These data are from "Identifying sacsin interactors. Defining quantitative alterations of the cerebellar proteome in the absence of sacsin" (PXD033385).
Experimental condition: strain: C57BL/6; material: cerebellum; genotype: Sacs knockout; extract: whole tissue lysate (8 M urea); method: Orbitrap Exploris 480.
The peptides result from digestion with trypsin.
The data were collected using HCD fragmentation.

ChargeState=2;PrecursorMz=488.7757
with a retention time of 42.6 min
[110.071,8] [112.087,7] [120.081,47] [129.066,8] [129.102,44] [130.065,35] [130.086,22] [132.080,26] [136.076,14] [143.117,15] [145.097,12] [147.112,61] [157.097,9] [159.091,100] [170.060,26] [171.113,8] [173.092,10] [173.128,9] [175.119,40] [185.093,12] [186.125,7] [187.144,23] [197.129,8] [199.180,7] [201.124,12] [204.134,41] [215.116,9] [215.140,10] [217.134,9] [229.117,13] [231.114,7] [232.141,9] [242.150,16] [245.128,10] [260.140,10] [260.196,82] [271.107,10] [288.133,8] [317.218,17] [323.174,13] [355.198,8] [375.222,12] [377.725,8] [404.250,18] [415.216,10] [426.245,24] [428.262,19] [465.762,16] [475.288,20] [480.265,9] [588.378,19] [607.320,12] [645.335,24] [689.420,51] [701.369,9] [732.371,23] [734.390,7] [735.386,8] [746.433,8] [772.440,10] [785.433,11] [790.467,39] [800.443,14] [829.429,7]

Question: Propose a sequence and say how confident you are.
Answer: WTTLASIGK
Probability: 99%
Not ruled out: none

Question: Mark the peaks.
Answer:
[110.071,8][?] [112.087,7][?] [120.081,47][?] [129.066,8][?] [129.102,44][y1-H2O] [130.065,35][?] [130.086,22][y1-NH3] [132.080,26][?] [136.076,14][?] [143.117,15][?] [145.097,12][?] [147.112,61][y1] [157.097,9][?] [159.091,100][W immonium] [170.060,26][?] [171.113,8][?] [173.092,10][?] [173.128,9][?] [175.119,40][?] [185.093,12][?] [186.125,7][y2-H2O] [187.144,23][?] [197.129,8][?] [199.180,7][?] [201.124,12][?] [204.134,41][y2] [215.116,9][?] [215.140,10][?] [217.134,9][?] [229.117,13][?] [231.114,7][?] [232.141,9][?] [242.150,16][?] [245.128,10][?] [260.140,10][a2] [260.196,82][?] [271.107,10][?] [288.133,8][b2] [317.218,17][y3] [323.174,13][?] [355.198,8][?] [375.222,12][?] [377.725,8][?] [404.250,18][y4] [415.216,10][?] [426.245,24][?] [428.262,19][?] [465.762,16][?] [475.288,20][y5] [480.265,9][precursor-NH3++] [588.378,19][?] [607.320,12][?] [645.335,24][?] [689.420,51][y7] [701.369,9][?] [732.371,23][?] [734.390,7][?] [735.386,8][?] [746.433,8][?] [772.440,10][?] [785.433,11][?] [790.467,39][y8] [800.443,14][?] [829.429,7][?]